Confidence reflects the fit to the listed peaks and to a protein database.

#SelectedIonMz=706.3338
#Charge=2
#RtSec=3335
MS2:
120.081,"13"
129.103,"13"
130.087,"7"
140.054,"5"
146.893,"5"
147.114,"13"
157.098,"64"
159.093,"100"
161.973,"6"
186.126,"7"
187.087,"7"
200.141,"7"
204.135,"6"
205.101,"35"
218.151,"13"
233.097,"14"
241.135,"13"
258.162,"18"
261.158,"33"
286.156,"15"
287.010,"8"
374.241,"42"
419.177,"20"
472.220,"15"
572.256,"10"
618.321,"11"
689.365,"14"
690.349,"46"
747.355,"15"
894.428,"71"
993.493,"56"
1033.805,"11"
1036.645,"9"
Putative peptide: TMWVFEEDIGGK, 0.99
Chemical formula: C64H94N14O20S | Theoretical neutral mass: 1410.6490 Da | Error: +2.9 ppm | Cleavages seen: 9 of 11 | Protein match: Glycerol-3-phosphate dehydrogenase [NAD(+)], cytoplasmic (GPD1, P21695) | Species: Homo sapiens | Order taken from the database: T1-M2, E7-D8
Assigned peaks:
  120.081 F immonium
  129.103 y1-H2O
  130.087 y1-NH3
  147.114 y1
  159.093 W immonium
  186.126 y2-H2O
  204.135 y2
  205.101 a2
  233.097 b2
  258.162 internal WV-CO
  261.158 y3
  286.156 internal WV
  374.241 y4
  419.177 b3
  618.321 y6
  747.355 y7
  894.428 y8
  993.493 y9

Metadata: Organism: Homo sapiens. Spectra were acquired by HCD fragmentation.